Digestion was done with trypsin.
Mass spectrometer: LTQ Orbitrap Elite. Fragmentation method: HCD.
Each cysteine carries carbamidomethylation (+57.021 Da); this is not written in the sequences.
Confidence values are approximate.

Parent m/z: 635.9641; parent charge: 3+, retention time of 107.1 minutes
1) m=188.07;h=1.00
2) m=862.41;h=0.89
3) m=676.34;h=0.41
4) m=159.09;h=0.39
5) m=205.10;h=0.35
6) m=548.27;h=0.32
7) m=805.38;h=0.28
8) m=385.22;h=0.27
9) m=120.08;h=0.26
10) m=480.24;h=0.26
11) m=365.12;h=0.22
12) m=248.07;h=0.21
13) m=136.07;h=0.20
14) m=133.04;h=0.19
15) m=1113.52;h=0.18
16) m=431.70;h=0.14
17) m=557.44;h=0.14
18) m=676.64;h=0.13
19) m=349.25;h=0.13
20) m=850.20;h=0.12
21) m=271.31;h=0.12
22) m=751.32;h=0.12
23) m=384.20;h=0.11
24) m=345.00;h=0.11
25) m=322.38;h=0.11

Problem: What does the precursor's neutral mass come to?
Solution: 1904.870 Da, which is the difference m/z − 1.00728 multiplied by 3.

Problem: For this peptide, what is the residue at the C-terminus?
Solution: W (tryptophan).

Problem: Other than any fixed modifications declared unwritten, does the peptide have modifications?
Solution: The answer is no.

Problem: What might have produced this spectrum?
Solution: RLDYQEGPPGVEISCW 0.99

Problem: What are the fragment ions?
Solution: 133.04 [imm C(cam)]; 136.07 [imm Y]; 159.09 [imm W]; 205.10 [y1+]; 248.07 [int SC]; 365.12 [y2+]; 385.22 [b3+]; 431.70 [b7++]; 480.24 [b8++]; 548.27 [b4+]; 676.34 [b5+]; 805.38 [b6+]; 862.41 [b7+]; 1113.52 [b10+]

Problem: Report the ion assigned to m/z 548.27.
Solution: m/z: 548.27 | Ion: b4+ | Description: the first 4 residues (RLDY), charge 1+

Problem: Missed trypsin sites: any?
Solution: 1 altogether: after R1.